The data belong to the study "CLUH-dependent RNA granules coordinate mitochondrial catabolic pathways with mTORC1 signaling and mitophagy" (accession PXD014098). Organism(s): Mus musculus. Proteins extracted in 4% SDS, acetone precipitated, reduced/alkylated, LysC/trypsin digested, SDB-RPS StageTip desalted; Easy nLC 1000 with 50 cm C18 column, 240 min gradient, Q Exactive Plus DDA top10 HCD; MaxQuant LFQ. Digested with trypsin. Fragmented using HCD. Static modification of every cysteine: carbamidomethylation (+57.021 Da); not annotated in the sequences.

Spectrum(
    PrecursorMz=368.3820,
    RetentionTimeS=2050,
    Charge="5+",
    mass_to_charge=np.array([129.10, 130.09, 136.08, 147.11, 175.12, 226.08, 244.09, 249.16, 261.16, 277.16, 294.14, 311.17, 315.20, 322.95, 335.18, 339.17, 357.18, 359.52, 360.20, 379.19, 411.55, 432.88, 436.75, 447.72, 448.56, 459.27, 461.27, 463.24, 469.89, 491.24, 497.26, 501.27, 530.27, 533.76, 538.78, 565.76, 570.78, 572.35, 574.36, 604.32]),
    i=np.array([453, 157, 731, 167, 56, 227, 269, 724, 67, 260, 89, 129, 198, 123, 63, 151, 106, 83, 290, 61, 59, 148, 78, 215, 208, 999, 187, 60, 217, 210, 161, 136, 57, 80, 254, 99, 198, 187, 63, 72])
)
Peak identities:
ion	m/z
y1	147.11
y3	335.18
y6 2+	379.19
y7 2+	447.72
y8 2+	497.26
y9 2+	570.78
y11 3+	432.88
b2	244.09
b3	357.18
y1-H2O	129.10
y1-NH3	130.09
y9-CH4SO 2+	538.78
b2-H2O	226.08
b3-H2O	339.17
Top hit: ENLGQGVM[+15.9949]VHRHEGMK
Confidence: 0.99
Close rivals: n/a
Modifications: oxidation on M8
Precursor error: +0.7 ppm
Bond coverage: 9 of 15
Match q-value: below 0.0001
Observed mass: 1836.874 Da